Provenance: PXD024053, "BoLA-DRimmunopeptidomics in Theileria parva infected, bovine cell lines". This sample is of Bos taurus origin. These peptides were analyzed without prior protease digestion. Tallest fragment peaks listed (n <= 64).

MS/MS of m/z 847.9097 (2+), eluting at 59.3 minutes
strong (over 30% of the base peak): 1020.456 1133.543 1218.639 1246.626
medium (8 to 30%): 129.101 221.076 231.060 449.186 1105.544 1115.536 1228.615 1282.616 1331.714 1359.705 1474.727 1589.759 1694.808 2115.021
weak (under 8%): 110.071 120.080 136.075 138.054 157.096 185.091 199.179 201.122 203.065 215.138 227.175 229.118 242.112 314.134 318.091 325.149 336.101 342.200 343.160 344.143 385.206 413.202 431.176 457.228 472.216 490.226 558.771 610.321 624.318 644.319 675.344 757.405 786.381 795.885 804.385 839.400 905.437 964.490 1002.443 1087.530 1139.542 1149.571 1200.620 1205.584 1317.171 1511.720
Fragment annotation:
immonium F: 120.080
a2: 157.096
b2: 185.091
int. LL-CO: 199.179
int. DL-CO: 201.122
y2-H2O: 203.065
y2: 221.076
int. LL: 227.175
int. DL: 229.118
int. DD: 231.060
b3: 242.112
y3-H2O: 318.091
b4-H2O: 325.149
y3: 336.101
int. DLL: 342.200
b4: 343.160
int. LDD: 344.143
y4-H2O: 431.176
y4: 449.186
int. LLDD: 457.228
b5-H2O: 472.216
b5: 490.226
b7: 675.344
b8-H2O: 786.381
b8: 804.385
parent-NH3++: 839.400
b9: 905.437
b10-H2O: 1002.443
b10: 1020.456
a11: 1105.544
b11-H2O: 1115.536
b11: 1133.543
y11: 1205.584
b12-H2O: 1228.615
b12: 1246.626
a13: 1331.714
b13: 1359.705
b14: 1474.727
b15: 1589.759
parent: 1694.808
Rank 1: PSGTFGKETDLLLDDS - 0.99
Modified residues: none | Formula: C73H115N17O29 | Calculated mass: 1693.8047 Da | Precursor error: +0.1 ppm | Bond coverage: 13 of 15 | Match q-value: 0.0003 | Protein: Peroxiredoxin-5, mitochondrial (PRDX5, Q9BGI1) | Protein positions: 158-173 | Taxon: Bos taurus | Residues the ladder does not order: P1-S2, G6-K7